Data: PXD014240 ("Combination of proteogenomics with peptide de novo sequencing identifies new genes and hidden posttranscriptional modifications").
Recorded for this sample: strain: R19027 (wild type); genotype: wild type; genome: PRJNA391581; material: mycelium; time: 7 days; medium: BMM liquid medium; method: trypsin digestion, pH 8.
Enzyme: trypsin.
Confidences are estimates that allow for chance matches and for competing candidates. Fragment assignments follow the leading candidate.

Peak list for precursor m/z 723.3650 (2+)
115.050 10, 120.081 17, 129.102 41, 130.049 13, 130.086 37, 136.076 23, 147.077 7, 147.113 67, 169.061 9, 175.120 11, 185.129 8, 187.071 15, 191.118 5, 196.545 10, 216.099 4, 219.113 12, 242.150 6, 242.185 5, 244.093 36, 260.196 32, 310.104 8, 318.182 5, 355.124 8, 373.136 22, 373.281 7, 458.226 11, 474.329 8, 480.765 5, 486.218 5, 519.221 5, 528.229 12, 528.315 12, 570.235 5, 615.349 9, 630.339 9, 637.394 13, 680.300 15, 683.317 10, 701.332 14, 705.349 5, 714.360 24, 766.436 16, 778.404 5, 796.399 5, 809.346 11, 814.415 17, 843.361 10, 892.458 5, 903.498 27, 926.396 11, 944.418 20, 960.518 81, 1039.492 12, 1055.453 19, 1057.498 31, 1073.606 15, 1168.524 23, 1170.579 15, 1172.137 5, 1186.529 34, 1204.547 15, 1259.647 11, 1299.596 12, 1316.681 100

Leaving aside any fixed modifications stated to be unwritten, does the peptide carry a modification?
Yes, modified as follows: deamidation on Q1.

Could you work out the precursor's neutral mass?
A neutral mass of 1444.715 Da follows from (m/z − 1.00728) × 2.

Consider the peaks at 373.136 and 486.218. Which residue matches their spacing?
The gap equals 113.082 and corresponds to leucine or isoleucine (L/I), which has a residue mass of 113.084.

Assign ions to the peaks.
y1 +K = 147.113; y2 +I = 260.196; y3 +L = 373.281; y4 +T = 474.329; y5 +Y = 637.394; y6 +E = 766.436; y7 +H = 903.498; y8 +G = 960.518; y8²⁺ = 480.765; y9 +I = 1073.606; y11 +GE = 1259.647; y11²⁺ = 630.339; y12 +G = 1316.681; b2 +Q[Deamidated]G = 187.071; b3 +G = 244.093; b4 +E = 373.136; b5 +I = 486.218; b7 +GH = 680.300; b8 +E = 809.346; b11 +YTL = 1186.529; y1-H2O = 129.102; y1-NH3 = 130.086; y2-H2O = 242.185; b2-H2O = 169.061; b4-H2O = 355.124; b10-H2O = 1055.453; b10-H2O²⁺ = 528.229; b11-H2O = 1168.524; a3 = 216.099; a5 = 458.226; parent-H2O²⁺ = 714.360; GG internal = 115.050; immonium Y = 136.076

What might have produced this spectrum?
Q[Deamidated]GGEIGHEYTLIK
Certainty: almost certain

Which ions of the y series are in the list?
y1, y2, y3, y4, y5, y6, y7, y8, y9, y11 and y12.

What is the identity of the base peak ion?
m/z 1316.681 = y12; the last 12 residues (GGEIGHEYTLIK), charge 1+.

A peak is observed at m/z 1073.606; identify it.
Identity of m/z 1073.606: y9 - the last 9 residues (IGHEYTLIK), charge 1+.